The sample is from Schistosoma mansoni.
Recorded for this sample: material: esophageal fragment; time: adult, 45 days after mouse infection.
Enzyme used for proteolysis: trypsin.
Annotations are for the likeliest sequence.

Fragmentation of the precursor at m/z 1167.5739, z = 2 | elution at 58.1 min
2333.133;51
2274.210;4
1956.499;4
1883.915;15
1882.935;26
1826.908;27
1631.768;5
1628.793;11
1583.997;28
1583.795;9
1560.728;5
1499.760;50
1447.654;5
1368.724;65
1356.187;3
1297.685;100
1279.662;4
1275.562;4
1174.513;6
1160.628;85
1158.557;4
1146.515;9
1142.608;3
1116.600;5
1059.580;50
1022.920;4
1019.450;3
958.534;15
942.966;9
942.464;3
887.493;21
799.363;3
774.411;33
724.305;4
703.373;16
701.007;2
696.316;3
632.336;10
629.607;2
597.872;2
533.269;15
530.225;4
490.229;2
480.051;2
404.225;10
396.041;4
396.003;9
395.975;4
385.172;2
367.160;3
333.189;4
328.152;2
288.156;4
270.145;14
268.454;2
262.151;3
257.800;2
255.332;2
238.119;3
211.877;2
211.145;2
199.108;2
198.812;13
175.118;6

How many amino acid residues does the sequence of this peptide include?
23 amino acid residues.

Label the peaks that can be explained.
175.12 -> y1, 199.11 -> internal PT, 262.15 -> y2, 270.15 -> b3-H2O, 288.16 -> b3, 328.15 -> internal PTE, 333.19 -> y3, 385.17 -> internal GPTE, 404.23 -> y4, 490.23 -> b5-H2O, 530.23 -> internal PTEMA, 533.27 -> y5, 632.34 -> y6, 703.37 -> y7, 774.41 -> y8, 887.49 -> y9, 942.46 -> y19++, 958.53 -> y10, 1019.45 -> b10-H2O, 1059.58 -> y11, 1142.61 -> y12-H2O, 1158.56 -> precursor-H2O++, 1160.63 -> y12, 1174.51 -> b11, 1275.56 -> b12, 1297.69 -> y13, 1368.72 -> y14, 1447.65 -> b14, 1499.76 -> y15, 1560.73 -> b15, 1628.79 -> y16, 1631.77 -> b16, 1826.91 -> y18, 1883.92 -> y19

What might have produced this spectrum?
SSLYGPTEMAHTTAIAAVEAASR
Conf.: 0.99

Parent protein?
Pyruvate kinase (A0A3Q0KH21), residues 412 to 434.

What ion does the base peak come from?
Identity of m/z 1297.685: y13 - the last 13 residues (HTTAIAAVEAASR), charge 1+.

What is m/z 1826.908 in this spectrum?
m/z 1826.908 corresponds to y18, i.e. the last 18 residues (PTEMAHTTAIAAVEAASR), charge 1+.